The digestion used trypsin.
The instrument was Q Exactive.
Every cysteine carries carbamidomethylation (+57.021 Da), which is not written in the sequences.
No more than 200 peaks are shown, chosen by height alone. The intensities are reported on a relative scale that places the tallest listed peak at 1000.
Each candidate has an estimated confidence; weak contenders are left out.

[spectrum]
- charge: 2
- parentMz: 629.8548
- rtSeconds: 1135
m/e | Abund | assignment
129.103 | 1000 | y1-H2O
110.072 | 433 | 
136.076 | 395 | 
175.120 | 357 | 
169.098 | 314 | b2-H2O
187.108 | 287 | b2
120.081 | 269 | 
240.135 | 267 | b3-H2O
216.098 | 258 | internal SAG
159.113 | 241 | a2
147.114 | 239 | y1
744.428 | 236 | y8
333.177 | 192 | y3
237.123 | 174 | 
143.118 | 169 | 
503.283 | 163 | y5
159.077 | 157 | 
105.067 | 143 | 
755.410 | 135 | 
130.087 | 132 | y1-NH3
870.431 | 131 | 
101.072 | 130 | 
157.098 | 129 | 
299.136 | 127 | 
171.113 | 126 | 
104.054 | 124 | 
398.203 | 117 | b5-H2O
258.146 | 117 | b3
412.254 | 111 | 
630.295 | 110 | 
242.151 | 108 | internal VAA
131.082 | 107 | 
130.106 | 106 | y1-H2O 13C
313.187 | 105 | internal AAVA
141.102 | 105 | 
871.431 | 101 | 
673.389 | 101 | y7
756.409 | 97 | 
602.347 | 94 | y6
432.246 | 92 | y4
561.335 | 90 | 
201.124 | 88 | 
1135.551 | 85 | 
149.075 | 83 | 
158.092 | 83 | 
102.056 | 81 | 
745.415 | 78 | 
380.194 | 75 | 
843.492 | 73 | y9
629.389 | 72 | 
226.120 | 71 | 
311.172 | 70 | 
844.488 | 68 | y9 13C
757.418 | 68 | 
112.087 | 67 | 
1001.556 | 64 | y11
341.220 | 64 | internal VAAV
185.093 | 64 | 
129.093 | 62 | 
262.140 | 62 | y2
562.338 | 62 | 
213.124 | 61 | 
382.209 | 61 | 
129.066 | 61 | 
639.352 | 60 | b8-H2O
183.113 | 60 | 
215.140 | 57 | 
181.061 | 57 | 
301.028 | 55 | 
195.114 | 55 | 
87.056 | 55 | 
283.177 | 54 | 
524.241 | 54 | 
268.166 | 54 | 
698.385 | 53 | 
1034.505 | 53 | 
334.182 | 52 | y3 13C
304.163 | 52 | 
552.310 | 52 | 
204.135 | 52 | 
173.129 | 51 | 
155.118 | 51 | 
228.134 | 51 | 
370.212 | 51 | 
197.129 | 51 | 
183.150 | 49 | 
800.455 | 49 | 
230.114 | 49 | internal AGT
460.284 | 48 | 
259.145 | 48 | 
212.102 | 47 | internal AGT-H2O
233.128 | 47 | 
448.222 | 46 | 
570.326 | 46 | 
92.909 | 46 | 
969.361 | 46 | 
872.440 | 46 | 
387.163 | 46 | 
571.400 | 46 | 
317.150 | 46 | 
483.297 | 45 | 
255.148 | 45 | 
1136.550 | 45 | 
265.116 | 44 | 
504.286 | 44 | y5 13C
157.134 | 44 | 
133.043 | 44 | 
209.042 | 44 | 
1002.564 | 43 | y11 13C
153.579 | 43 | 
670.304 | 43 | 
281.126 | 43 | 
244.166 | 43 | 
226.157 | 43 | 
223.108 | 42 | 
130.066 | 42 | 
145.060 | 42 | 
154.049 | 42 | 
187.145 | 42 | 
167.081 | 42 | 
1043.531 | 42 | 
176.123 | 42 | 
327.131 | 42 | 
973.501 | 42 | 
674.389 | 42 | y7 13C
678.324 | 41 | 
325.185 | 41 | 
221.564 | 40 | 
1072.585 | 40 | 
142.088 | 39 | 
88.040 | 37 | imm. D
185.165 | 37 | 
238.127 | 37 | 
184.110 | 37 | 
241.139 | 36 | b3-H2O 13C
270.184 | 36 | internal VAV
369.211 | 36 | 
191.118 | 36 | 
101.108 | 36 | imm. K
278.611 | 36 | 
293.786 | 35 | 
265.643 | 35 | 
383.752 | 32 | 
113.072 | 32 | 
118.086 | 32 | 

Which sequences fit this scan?
VSAGTVAAVAVADK (prob. 99%)

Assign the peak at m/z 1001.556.
That's y11 at m/z 1001.556, in other words the last 11 residues (GTVAAVAVADK), charge 1+.

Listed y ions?
y1, y2, y3, y4, y5, y6, y7, y8, y9 and y11.